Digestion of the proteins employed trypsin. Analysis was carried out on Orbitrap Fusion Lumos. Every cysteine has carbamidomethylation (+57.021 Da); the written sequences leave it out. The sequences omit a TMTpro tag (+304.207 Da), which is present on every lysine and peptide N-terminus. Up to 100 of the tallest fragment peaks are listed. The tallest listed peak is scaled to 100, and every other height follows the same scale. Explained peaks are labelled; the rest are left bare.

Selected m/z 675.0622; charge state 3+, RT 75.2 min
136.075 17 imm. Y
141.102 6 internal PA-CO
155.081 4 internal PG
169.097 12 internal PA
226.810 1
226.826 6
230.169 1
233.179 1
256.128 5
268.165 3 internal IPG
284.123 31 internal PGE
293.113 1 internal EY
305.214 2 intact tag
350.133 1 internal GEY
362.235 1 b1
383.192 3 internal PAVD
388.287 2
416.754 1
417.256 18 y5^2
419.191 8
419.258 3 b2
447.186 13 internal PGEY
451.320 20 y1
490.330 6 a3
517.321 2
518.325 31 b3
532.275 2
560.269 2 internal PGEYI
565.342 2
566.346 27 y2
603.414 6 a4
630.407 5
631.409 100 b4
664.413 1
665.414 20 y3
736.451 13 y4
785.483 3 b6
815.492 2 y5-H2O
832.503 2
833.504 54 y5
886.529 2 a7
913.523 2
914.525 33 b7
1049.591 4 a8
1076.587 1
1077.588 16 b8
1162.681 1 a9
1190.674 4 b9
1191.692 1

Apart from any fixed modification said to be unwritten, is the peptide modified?
No modifications to list.

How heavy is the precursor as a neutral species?
2022.165 Da, from (m/z − 1.00728) × 3.

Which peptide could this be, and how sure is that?
GGVIPGEYIPAVDK
Estimated probability: 99%

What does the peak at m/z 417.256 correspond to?
That peak, m/z 417.256, is y5^2: the last 5 residues (PAVDK), charge 2+.

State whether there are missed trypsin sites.
The peptide contains none.